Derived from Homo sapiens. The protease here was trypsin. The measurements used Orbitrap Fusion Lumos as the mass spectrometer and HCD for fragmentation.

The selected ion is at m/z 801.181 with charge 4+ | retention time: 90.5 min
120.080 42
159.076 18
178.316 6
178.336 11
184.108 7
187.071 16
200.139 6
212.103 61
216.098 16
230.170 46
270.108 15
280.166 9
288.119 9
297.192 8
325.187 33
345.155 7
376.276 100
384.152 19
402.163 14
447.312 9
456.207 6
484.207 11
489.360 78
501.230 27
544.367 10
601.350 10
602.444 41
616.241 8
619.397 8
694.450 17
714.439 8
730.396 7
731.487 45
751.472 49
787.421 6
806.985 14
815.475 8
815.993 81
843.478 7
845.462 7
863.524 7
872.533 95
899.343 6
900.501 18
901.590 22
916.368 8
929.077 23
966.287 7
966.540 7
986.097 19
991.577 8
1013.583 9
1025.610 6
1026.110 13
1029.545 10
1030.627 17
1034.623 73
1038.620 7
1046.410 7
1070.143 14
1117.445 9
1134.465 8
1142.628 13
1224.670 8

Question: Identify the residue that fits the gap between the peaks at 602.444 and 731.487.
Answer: The spacing comes out at 129.043. That corresponds to glutamate (E), residue mass 129.043.

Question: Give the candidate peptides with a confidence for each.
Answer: {"DATNVGDEGGFAPNILENK[TMT6plex]EGLELLK[TMT6plex]": "99%"}

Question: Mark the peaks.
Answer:
y1 376.276
y2 489.360
y3 602.444
y4 731.487
y6 901.590
y7 1030.627
y8²⁺ 694.450
y9²⁺ 751.472
y10²⁺ 815.993
y11²⁺ 872.533
y12²⁺ 929.077
y13²⁺ 986.097
y14²⁺ 1034.623
y15²⁺ 1070.143
b2 187.071
b3 288.119
b4 402.163
b5 501.230
b10 916.368
b12 1134.465
y10-H2O²⁺ 806.985
y11-H2O²⁺ 863.524
y14-H2O²⁺ 1025.610
y14-NH3²⁺ 1026.110
b3-H2O 270.108
b4-H2O 384.152
b5-NH3 484.207
b10-NH3 899.343
b11-NH3 1046.410
b12-NH3 1117.445
a2 159.076
internal-PN-CO 184.108
internal-PN 212.103
internal-TN 216.098
internal-PNI 325.187
internal-ENK[TMT6plex] 601.350
internal-LENK[TMT6plex] 714.439
internal-ENK[TMT6plex]E 730.396
imm. F 120.080
intact tag 230.170

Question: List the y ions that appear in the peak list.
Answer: y1, y2, y3, y4, y6, y7, y8, y9, y10, y11, y12, y13, y14 and y15.

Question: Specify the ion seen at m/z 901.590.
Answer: It is y6 at m/z 901.590: the last 6 residues (GLELLK), charge 1+.

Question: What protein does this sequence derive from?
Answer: Alpha-enolase (ENO1, P06733), residues 203 to 228.

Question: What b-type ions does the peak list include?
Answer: b2, b3, b4, b5, b10 and b12.